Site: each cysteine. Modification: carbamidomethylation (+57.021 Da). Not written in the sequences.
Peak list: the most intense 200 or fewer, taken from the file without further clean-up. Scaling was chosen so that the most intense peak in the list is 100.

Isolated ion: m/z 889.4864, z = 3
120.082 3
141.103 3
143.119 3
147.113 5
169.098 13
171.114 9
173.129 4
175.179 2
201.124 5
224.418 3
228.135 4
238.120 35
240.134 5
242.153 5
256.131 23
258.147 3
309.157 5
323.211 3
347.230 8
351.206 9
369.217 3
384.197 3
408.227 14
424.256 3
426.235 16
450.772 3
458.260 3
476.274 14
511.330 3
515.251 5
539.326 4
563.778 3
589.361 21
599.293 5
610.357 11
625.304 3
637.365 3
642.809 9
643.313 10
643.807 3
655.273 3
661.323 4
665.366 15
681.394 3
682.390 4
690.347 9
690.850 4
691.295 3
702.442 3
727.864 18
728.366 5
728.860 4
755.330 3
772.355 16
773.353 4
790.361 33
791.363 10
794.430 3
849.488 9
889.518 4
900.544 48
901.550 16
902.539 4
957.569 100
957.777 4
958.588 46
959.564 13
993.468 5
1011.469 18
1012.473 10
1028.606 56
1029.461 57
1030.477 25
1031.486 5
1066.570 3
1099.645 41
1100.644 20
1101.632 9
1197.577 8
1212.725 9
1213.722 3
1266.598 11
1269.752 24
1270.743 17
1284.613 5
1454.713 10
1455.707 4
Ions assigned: {"957.569": "y9", "1028.606": "y10", "900.544": "y8", "1099.645": "y11", "238.120": "int PAS-H2O", "790.361": "b9", "1269.752": "y13", "256.131": "int PAS", "589.361": "y5", "1100.644": "y11 isotope", "1011.469": "b12-H2O", "901.550": "y8 isotope", "772.355": "b9-H2O", "426.235": "int PASLG", "408.227": "int PAAPA", "476.274": "y4", "169.098": "int PA", "1266.598": "b15-H2O", "791.363": "b9 isotope", "1454.713": "b17", "643.313": "b8-H2O", "1012.473": "b12-H2O isotope", "1212.725": "y12", "171.114": "b2", "1197.577": "b14", "347.230": "y3", "147.113": "y1", "1284.613": "b15", "242.153": "int GLA", "240.134": "int PAA", "201.124": "int SL", "1455.707": "b17 isotope", "661.323": "b8", "173.129": "int SL-CO", "773.353": "b9-H2O isotope", "228.135": "b3", "258.147": "int SLG", "702.442": "y6", "450.772": "y8++", "1213.722": "y12 isotope", "369.217": "int PASL", "141.103": "int PA-CO", "143.119": "a2", "458.260": "y4-H2O"}
Proposed peptide: VAGSSTSAEPAAPASLGLAAGPTILETVK (99%)
Modifications: none
Elemental formula: C116H196N30O41
Calculated mass: 2665.4174 Da
Share of listed intensity explained: 65%
Backbone bonds with an ion: 17 of 28
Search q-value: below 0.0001

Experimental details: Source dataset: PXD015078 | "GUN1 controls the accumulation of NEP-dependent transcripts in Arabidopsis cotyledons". Sample organism: Arabidopsis thaliana. Experimental condition: strain: Col-0; genotype: wild type; material: seedlings (cotyledons); treatment: lincomycin; time: 6 days after sowing; extract: soluble protein fraction. The proteins had been digested by trypsin. Run on Q Exactive.